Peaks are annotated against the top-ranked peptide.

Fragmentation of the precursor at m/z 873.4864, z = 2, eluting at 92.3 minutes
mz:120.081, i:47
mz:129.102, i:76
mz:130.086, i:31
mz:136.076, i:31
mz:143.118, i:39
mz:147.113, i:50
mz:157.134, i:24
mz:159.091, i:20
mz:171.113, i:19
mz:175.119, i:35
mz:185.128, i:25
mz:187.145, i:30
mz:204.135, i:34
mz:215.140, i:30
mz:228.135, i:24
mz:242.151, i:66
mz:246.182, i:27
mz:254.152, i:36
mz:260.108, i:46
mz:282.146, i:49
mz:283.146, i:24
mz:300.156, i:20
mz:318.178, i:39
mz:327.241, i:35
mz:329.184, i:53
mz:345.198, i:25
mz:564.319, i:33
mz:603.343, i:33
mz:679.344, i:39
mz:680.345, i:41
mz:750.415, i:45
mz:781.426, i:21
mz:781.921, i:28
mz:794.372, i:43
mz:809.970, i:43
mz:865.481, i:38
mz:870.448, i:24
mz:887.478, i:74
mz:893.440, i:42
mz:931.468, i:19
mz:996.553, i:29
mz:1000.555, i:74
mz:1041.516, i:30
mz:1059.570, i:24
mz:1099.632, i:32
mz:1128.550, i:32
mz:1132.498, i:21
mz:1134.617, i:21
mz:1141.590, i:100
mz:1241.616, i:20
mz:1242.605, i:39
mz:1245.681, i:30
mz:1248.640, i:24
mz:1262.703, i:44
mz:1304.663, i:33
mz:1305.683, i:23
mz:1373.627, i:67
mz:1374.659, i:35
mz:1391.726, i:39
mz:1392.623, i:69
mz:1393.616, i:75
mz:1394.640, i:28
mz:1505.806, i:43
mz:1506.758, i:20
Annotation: y1-H2O = 129.102, y8 = 887.478, y9 = 1000.555, b3 = 242.151, y1 = 147.113, int(GLE-H2O) = 282.146, Imm-F = 120.081, y7 = 750.415, y11 = 1262.703, y12 = 1391.726, y3 = 318.178, y2 = 204.135, y6 = 603.343, y10 = 1099.632, y1-NH3 = 130.086, Imm-Y = 136.076, y11-NH3 = 1245.681, b9 = 996.553, y14 2+ M+1 = 781.921, b2 = 185.128, y8-NH3 = 870.448, a2 = 157.134, y14 2+ = 781.426, int(GLE) = 300.156
Interpretation: LAGLEYVLHFTALNGK
Posterior probability: 0.99
Molecular formula: C82H128N20O22
Monoisotopic mass: 1744.9512 Da
Intensity explained: 40%
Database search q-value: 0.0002
Source protein: Ribosome production factor 2 homolog (RPF2, Q9H7B2)
Protein's organism: Homo sapiens

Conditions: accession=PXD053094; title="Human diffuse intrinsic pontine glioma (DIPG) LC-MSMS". Species: Homo sapiens. Protease for the digest: trypsin. The peptide ions were fragmented by HCD; the mass spectrometer was Q Exactive HF.